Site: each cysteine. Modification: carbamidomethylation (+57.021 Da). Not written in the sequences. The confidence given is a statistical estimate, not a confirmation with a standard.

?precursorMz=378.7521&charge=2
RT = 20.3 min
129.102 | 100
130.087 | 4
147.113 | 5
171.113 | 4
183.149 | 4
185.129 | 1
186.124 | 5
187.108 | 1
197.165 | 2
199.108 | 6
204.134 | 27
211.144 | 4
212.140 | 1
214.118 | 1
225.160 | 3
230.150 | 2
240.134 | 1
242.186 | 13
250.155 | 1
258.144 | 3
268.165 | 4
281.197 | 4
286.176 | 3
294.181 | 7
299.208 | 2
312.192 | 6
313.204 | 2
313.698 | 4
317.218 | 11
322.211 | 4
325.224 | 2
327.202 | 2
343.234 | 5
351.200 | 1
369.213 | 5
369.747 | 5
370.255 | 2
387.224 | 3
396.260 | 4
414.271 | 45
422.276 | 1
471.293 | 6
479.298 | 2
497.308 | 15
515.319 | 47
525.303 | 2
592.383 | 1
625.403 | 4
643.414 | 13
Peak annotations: 129.102 [y1-H2O]; 130.087 [y1-NH3]; 147.113 [y1]; 171.113 [int. LG]; 183.149 [int. PL-CO]; 186.124 [y2-H2O]; 187.108 [y2-NH3]; 199.108 [int. TP]; 204.134 [y2]; 211.144 [int. PL]; 212.140 [int. KT-H2O]; 225.160 [b2-NH3]; 230.150 [int. KT]; 242.186 [b2]; 268.165 [int. PLG]; 294.181 [int. TPL-H2O]; 299.208 [y3-H2O]; 312.192 [int. TPL]; 313.204 [y6-H2O²⁺]; 313.698 [y6-NH3²⁺]; 317.218 [y3]; 322.211 [y6²⁺]; 325.224 [b3-H2O]; 327.202 [int. KTP]; 343.234 [b3]; 369.213 [int. TPLG]; 369.747 [prec-H2O²⁺]; 396.260 [y4-H2O]; 414.271 [y4]; 422.276 [b4-H2O]; 497.308 [y5-H2O]; 515.319 [y5]; 592.383 [b6-H2O]; 625.403 [y6-H2O]; 643.414 [y6]
Candidate peptides:
1. LKTPLGK | 0.99
Molecular formula: C35H65N9O9; Matched intensity: 92%; Bonds covered: 6 of 6; Residues whose order the peaks leave open: none

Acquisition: Conditions of this sample: run type: standard. How were the ions fragmented? By HCD. The sample consists of synthetic peptides.